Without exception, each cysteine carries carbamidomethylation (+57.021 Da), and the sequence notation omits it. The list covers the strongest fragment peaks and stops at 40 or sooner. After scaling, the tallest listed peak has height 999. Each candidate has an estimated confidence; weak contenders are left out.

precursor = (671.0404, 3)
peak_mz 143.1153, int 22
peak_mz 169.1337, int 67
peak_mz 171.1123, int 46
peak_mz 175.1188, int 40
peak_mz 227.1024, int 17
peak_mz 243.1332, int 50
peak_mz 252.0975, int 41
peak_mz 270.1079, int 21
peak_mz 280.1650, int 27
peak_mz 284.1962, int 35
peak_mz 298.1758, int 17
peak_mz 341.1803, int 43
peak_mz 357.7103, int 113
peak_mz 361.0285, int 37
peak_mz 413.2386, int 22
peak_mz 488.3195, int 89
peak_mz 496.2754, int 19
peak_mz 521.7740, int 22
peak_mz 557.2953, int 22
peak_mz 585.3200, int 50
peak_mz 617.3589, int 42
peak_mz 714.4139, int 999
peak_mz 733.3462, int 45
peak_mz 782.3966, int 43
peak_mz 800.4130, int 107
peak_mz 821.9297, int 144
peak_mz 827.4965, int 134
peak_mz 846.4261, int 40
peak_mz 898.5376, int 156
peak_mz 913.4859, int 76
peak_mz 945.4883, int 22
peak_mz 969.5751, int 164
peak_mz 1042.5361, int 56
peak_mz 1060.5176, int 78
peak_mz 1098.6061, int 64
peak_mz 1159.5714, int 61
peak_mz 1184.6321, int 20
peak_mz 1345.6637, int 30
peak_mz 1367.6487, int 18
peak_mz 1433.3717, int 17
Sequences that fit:
* VALETASQLEAALPESLLR | high
Modified residues: none
Formula: C88H151N23O30
Precursor error: -0.2 ppm
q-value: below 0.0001
Source protein: TPR domain protein (SMACR_09518, A0A8S8ZQ85)
Position in protein: 317-335
Observed mass: 2010.099 Da
Stretches of unproven order: V1-A2, T5-A6, S7-Q8, S16-L18
Interpreted peaks: {"143.12": "a2+", "171.11": "b2+", "175.12": "y1+", "227.10": "int PE", "243.13": "int LE", "284.20": "b3+", "357.71": "y6++", "413.24": "b4+", "488.32": "y4+", "496.28": "b5-H2O+", "585.32": "b6+", "617.36": "y5+", "714.41": "y6+", "782.40": "b8-H2O+", "800.41": "b8+", "827.50": "y7+", "898.54": "y8+", "913.49": "b9+", "969.58": "y9+", "1042.54": "b10+", "1098.61": "y10+"}

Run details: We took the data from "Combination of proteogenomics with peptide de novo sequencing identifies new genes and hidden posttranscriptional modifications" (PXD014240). Organism of origin: Sordaria macrospora. The sample: strain: R19027 (wild type); genotype: wild type; genome: PRJNA391581; material: mycelium; time: 7 days; medium: BMM liquid medium; method: trypsin digestion, pH 8. Digestion protease: trypsin.